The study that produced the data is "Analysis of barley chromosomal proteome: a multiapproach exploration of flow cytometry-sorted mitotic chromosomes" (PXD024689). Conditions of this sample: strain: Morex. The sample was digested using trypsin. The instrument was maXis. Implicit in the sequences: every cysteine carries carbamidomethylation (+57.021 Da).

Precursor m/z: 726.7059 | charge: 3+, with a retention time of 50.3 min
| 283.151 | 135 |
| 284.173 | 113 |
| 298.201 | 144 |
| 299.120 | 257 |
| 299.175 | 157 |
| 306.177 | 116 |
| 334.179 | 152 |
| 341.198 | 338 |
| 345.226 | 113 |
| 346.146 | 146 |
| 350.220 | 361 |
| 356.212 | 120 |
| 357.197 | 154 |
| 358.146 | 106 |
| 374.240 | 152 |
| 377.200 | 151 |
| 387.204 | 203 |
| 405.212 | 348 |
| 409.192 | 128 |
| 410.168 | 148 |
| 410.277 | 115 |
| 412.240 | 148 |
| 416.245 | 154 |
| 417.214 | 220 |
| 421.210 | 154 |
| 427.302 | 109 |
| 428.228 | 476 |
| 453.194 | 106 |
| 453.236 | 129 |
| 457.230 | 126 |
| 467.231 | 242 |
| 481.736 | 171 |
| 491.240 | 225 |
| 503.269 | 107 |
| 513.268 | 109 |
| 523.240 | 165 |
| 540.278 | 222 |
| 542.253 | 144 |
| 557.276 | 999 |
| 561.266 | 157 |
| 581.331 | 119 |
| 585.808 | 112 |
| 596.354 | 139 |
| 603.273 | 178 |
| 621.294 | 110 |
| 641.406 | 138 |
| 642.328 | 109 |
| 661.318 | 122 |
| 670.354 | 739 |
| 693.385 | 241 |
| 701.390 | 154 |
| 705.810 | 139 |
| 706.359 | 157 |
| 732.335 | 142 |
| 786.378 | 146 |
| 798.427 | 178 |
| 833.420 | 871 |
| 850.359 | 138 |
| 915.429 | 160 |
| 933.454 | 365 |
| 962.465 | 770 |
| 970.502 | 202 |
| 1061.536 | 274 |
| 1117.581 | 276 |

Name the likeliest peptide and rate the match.
AIPKWETSGFVEYIESGHK
Confidence in the match: 0.99

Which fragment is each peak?
557.276 -> y5 | 833.420 -> y7 | 962.465 -> y8 | 670.354 -> y6 | 428.228 -> y4 | 405.212 -> b7-NH3²⁺ | 341.198 -> y3 | 1117.581 -> b10 | 1061.536 -> y9 | 417.214 -> y7²⁺ | 970.502 -> b9 | 481.736 -> y8²⁺ | 412.240 -> internal-PKW | 596.354 -> b5 | 410.277 -> b4 | 284.173 -> y2 | 642.328 -> internal-PKWET

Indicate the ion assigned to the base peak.
m/z 557.276, ion y5, the last 5 residues (ESGHK), charge 1+.

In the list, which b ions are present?
b4, b5, b9 and b10.

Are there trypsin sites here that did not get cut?
Missed cleavages: 1; C-terminal to K4.

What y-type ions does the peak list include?
y2, y3, y4, y5, y6, y7, y8 and y9.